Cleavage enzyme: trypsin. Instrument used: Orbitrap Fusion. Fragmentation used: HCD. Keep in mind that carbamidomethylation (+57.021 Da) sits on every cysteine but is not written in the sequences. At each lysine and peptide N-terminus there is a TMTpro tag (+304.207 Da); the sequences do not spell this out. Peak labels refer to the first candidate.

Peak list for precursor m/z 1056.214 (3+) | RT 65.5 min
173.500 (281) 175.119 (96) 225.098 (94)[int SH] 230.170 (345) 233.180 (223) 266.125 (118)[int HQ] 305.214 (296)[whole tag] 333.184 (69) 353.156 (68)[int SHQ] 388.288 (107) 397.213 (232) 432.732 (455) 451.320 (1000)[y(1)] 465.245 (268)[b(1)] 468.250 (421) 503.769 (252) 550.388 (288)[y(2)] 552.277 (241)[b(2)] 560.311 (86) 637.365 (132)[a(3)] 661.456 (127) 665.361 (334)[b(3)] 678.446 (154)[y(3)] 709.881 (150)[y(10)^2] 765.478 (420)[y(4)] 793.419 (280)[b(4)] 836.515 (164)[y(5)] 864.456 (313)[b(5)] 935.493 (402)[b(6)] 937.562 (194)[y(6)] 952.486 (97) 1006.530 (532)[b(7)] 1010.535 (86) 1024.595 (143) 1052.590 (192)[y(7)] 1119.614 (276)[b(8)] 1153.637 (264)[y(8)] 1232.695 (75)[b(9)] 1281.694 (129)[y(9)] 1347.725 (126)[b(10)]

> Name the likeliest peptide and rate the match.
CSLQAAAILDANESHQTDTASQVK
Estimated probability: 99%
Next best: n/a

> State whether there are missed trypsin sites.
Missed sites: 0.

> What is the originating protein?
Signal recognition particle subunit SRP68 (Srp68, A0A8I6G2B2), residues 592 to 615.